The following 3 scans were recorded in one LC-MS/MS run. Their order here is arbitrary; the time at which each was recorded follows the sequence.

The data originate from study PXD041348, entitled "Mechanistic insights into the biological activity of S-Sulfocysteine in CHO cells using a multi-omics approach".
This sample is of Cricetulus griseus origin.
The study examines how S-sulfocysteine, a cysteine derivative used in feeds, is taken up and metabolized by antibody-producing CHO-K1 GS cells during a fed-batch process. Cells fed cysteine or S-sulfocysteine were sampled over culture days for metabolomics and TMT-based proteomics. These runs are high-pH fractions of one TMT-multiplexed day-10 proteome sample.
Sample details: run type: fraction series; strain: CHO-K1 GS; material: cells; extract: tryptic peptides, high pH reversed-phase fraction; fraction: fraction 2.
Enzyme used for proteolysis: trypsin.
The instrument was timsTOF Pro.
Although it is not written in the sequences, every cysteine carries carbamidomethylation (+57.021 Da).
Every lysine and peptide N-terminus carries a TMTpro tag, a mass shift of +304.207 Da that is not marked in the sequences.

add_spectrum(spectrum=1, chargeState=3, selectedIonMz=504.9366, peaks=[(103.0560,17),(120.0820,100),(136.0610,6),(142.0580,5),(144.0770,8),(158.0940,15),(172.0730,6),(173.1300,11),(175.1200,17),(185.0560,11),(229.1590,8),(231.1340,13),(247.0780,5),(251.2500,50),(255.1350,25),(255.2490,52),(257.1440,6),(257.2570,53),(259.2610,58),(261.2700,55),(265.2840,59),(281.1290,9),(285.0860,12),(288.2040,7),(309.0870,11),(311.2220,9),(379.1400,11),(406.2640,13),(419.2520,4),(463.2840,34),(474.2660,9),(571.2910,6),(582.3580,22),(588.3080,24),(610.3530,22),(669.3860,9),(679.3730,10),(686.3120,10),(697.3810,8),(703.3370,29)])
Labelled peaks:
ion	m/z
y1	175.12
y2	288.20
y4	474.27
y5	588.31
y6	703.34
b1	406.26
b2	463.28
b3	610.35
b4	697.38
y1-NH3	158.09
y5-NH3	571.29
y6-NH3	686.31
b4-H2O	679.37
a3	582.36
a4	669.39
imm F	120.08
Candidates, best first:
#1 TGFSLDNGELR - 0.99
Eluted at 97.5 min

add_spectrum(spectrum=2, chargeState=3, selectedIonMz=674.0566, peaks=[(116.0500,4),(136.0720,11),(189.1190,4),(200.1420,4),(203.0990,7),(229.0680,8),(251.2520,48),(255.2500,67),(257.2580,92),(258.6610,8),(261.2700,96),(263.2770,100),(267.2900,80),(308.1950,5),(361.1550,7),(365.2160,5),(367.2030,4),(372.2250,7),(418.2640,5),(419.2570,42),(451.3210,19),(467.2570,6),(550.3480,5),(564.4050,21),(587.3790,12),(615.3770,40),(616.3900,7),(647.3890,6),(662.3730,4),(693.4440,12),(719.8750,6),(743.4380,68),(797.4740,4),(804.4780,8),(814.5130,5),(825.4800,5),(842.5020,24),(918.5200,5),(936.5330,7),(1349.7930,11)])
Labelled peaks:
ion	m/z
y1	451.32
y2	564.41
y3	693.44
y5	936.53
b2	419.26
b4	615.38
b5	743.44
b6	842.50
y4-NH3	804.48
y5-H2O	918.52
b6-NH3	825.48
a6	814.51
Candidates, best first:
#1 GGPVQVLEDQELK - 0.99
Eluted at 121.1 min

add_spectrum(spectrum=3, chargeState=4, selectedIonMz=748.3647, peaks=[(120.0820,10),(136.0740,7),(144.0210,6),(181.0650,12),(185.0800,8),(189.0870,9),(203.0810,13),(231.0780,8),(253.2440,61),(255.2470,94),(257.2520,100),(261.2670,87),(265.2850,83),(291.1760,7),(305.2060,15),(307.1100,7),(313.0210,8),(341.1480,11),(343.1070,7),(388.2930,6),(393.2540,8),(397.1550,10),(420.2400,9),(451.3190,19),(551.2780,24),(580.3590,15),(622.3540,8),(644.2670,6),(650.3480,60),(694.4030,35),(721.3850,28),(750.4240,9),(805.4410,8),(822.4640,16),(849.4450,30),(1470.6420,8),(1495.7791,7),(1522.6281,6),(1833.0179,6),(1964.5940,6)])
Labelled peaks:
ion	m/z
y1	451.32
y2	580.36
y3	694.40
y4	822.46
b1	420.24
b2	551.28
b3	650.35
b4	721.39
b5	849.45
b10	1470.64
y4-NH3	805.44
a3	622.35
Candidates, best first:
#1 DMVAQCESNMSELQQLQNEK - 0.99
Eluted at 122.4 min